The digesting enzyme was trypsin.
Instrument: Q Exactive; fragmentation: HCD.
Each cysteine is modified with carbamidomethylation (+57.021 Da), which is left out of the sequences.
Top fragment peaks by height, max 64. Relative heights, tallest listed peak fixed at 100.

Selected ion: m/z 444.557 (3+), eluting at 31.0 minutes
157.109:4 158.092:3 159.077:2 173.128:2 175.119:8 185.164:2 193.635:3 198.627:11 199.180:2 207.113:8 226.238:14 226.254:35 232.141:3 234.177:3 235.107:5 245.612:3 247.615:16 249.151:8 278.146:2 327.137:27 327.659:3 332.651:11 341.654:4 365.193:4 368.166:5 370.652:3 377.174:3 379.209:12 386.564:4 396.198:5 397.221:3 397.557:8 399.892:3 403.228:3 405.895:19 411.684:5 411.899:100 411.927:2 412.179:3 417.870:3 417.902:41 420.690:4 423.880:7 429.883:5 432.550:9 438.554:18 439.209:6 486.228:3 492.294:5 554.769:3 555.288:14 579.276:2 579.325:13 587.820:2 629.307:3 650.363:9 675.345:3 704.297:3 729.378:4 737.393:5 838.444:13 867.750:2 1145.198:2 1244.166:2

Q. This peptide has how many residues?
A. Peptide length = 11 residues.

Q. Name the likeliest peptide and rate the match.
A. RRT[Phospho]TSASLFGR (confidence 0.98)

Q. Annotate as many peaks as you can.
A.
  175.119 y(1)+
  232.141 y(2)+
  379.209 y(3)+
  492.294 y(4)+
  579.325 y(5)+
  650.363 y(6)+
  737.393 y(7)+
  838.444 y(8)+
  157.109 b(2)++
  247.615 b(3)++
  341.654 b(5)++
  377.174 b(6)++
  420.690 b(7)++
  579.276 b(10)++
  158.092 y(1)-NH3+
  198.627 b(3)-H3PO4++
  249.151 b(4)-H3PO4++
  332.651 b(5)-H2O++
  368.166 b(6)-H2O++
  411.684 b(7)-H2O++
  412.179 b(7)-NH3++
  411.899 precursor-H3PO4+++
  438.554 precursor-H2O+++
  159.077 SA internal

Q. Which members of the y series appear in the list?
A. y1, y2, y3, y4, y5, y6, y7 and y8.

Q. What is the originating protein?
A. Myosin-17 (XI-K, F4K5J1), residues 1209 to 1219 (other genes whose proteins hold it: 4).